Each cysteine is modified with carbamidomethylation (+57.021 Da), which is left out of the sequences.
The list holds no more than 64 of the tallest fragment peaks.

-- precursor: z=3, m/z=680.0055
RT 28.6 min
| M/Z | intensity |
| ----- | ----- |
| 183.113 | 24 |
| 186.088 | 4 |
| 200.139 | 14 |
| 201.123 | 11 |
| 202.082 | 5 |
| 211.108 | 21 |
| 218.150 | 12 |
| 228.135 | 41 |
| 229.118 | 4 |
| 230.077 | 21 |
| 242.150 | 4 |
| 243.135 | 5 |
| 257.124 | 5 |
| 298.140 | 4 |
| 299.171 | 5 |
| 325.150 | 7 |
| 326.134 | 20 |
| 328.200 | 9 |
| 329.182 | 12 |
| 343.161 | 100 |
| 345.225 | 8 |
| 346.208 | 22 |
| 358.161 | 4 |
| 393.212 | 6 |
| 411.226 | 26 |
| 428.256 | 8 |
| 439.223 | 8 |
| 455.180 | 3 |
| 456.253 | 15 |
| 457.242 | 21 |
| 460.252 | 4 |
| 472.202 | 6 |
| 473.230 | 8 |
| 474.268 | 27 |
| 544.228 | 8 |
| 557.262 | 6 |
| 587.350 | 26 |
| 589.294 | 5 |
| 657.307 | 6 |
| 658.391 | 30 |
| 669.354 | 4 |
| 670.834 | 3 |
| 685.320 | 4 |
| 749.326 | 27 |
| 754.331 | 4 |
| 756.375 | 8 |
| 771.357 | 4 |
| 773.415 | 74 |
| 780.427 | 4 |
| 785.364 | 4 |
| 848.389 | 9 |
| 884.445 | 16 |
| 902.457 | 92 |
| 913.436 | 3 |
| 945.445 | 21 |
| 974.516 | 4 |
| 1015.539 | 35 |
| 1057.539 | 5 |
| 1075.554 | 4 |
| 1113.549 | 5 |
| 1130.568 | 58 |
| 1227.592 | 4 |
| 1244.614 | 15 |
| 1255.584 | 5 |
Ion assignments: y3 at 345.225; y4 at 460.252; y5 at 589.294; y6 at 749.326; y7 at 848.389; y8 at 945.445; y8 2+ at 473.230; y14 2+ at 785.364; b2 at 186.088; b3 at 299.171; y3-NH3 at 328.200; b11-H2O at 1075.554
Interpretation: NALVAHLDGTTPVCEDIGR 90%
Modifications: only the fixed ones
Matched intensity: 11%
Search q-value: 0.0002
Precursor neutral mass: 2036.995 Da
Residues the ladder does not order: N1-A2, V4-A5, H6-T11, I17-R19
Apparently also in the isolation window: LNDLEDALQQAK (2+), giving y2 at 218.150; b2 at 228.135; b3 at 343.161; y3 at 346.208; y4 at 474.268; y5 at 587.350; y6 at 658.391; b7 at 771.357; y7 at 773.415; y8 at 902.457; y9 at 1015.539; y10 at 1130.568; y11 at 1244.614

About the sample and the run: Source organism: Mustela nigripes. Recorded for this sample: material: semen (pooled by diet group); method: C18 nanoLC 60 min, Orbitrap Exploris 480, data-dependent acquisition. Digestion protease: trypsin.